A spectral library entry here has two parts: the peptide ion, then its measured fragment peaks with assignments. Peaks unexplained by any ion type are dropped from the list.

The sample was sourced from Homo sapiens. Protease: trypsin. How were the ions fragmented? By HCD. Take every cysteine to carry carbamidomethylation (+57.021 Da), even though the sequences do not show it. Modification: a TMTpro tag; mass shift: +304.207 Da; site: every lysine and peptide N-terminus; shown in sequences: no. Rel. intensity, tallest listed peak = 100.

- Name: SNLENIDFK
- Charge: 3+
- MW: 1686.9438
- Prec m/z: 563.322
[120.081, 66] immonium F / [200.139, 20] NL-CO internal / [201.123, 3] ID-CO internal / [226.082, 13] EN-H2O internal / [228.135, 8] NL internal / [229.119, 5] ID internal / [243.134, 4] LE internal / [244.093, 5] EN internal / [299.699, 2] y(2)²⁺ / [305.216, 23] tag ion /
[343.160, 4] NID internal / [364.255, 3] a(1) / [392.249, 16] b(1) / [451.322, 91] y(1) / [478.297, 5] a(2) / [488.280, 5] b(2)-H2O / [506.291, 100] b(2) / [591.381, 18] a(3) / [598.390, 48] y(2) / [619.374, 65] b(3) /
[695.404, 5] y(3)-H2O / [713.417, 57] y(3) / [720.422, 10] a(4) / [731.394, 3] b(4)-NH3 / [748.417, 56] b(4) / [826.500, 4] y(4) / [834.468, 5] a(5) / [845.438, 5] b(5)-NH3 / [846.445, 5] b(5)-NH3 iso1 / [862.460, 39] b(5) /
[863.463, 41] b(5) iso1
END
Match confidence: high

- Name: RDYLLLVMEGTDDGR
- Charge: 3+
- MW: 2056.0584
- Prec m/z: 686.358
[112.087, 9] immonium R-NH3 / [136.075, 31] immonium Y / [158.092, 13] y(1)-NH3 / [175.118, 21] y(1) / [215.113, 7] y(2)-NH3 / [232.140, 100] y(2) / [233.095, 4] ME-CO internal / [261.089, 5] ME internal / [288.675, 15] b(2)²⁺ / [305.214, 10] tag ion /
[347.167, 37] y(3) / [370.206, 7] b(3)²⁺ / [426.748, 11] b(4)²⁺ / [462.192, 4] y(4) / [483.290, 30] b(5)²⁺ / [539.832, 38] b(6)²⁺ / [540.333, 41] b(6)²⁺ iso1 / [559.317, 8] b(2)-NH3 / [563.241, 4] y(5) / [580.363, 10] b(7)-H2O²⁺ /
[589.366, 17] b(7)²⁺ / [589.866, 22] b(7)²⁺ iso1 / [620.261, 34] y(6) / [654.885, 5] b(8)²⁺ / [655.387, 8] b(8)²⁺ iso1 / [722.378, 13] b(3)-NH3 / [731.294, 6] y(7)-H2O / [749.303, 23] y(7) / [824.493, 6] a(4) / [835.462, 15] b(4)-NH3 /
[852.491, 9] b(4) / [880.343, 36] y(8) / [937.577, 8] a(5) / [965.574, 16] b(5) / [979.410, 19] y(9) / [980.414, 19] y(9) iso1 / [1050.667, 10] a(6) / [1078.660, 14] b(6) / [1092.495, 11] y(10) / [1093.499, 11] y(10) iso1 /
[1177.727, 5] b(7) / [1205.577, 5] y(11) / [1206.576, 7] y(11) iso1
END
Match confidence: high

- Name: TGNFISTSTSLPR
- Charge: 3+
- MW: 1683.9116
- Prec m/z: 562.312
[112.087, 2] immonium R-NH3 / [120.080, 100] immonium F / [157.108, 1] y(1)-H2O / [158.092, 2] y(1)-NH3 / [161.092, 6] ST-CO internal / [171.076, 6] ST-H2O internal / [172.071, 1] GN internal / [173.128, 1] IS-CO internal / [175.119, 8] y(1) / [183.112, 1] IS-H2O internal /
[189.087, 4] ST internal / [201.123, 2] IS internal / [255.145, 21] y(2)-NH3 / [272.171, 13] y(2) / [305.215, 3] tag ion / [368.228, 2] y(3)-NH3 / [385.255, 4] y(3) / [406.263, 9] b(1) / [463.286, 9] b(2) / [472.287, 11] y(4) /
[549.332, 9] a(3) / [555.324, 1] y(5)-H2O / [573.333, 14] y(5) / [577.327, 92] b(3) / [642.355, 2] y(6)-H2O / [660.365, 17] y(6) / [696.400, 28] a(4) / [724.395, 57] b(4) / [743.403, 1] y(7)-H2O / [761.412, 13] y(7) /
[809.484, 1] a(5) / [830.433, 4] y(8)-H2O / [837.480, 4] b(5) / [848.444, 46] y(8) / [906.501, 2] b(6)-H2O / [907.501, 2] b(6)-H2O iso1 / [924.507, 1] b(6) / [961.529, 3] y(9)
END
Match confidence: high

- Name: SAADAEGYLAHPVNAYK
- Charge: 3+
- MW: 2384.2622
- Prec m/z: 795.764
[110.071, 100] immonium H / [136.076, 44] immonium Y / [169.133, 11] PV-CO internal / [181.108, 6] AH-CO internal / [197.128, 5] PV internal / [209.103, 4] AH internal / [235.119, 6] HP internal / [305.216, 7] tag ion / [311.172, 7] PVN internal / [382.208, 6] PVNA internal /
[392.249, 6] b(1) / [451.322, 24] y(1) / [463.286, 6] b(2) / [498.296, 3] y(6)²⁺ / [534.323, 6] b(3) / [566.827, 3] y(7)²⁺ / [614.386, 21] y(2) / [649.350, 27] b(4) / [668.395, 3] y(3)-NH3 / [685.422, 16] y(3) /
[695.851, 4] b(11)²⁺ / [720.387, 14] b(5) / [782.439, 3] y(4)-NH3 / [799.465, 27] y(4) / [821.434, 3] a(6) / [849.430, 18] b(6) / [886.451, 2] b(15)²⁺ / [898.533, 10] y(5) / [906.451, 54] b(7) / [978.563, 4] y(6)-NH3 /
[995.586, 55] y(6) / [1041.520, 12] a(8) / [1051.503, 2] b(8)-H2O / [1069.514, 40] b(8) / [1132.646, 4] y(7) / [1154.608, 4] a(9) / [1182.598, 27] b(9) / [1203.691, 3] y(8) / [1253.634, 30] b(10) / [1390.697, 3] b(11)
END
Match confidence: high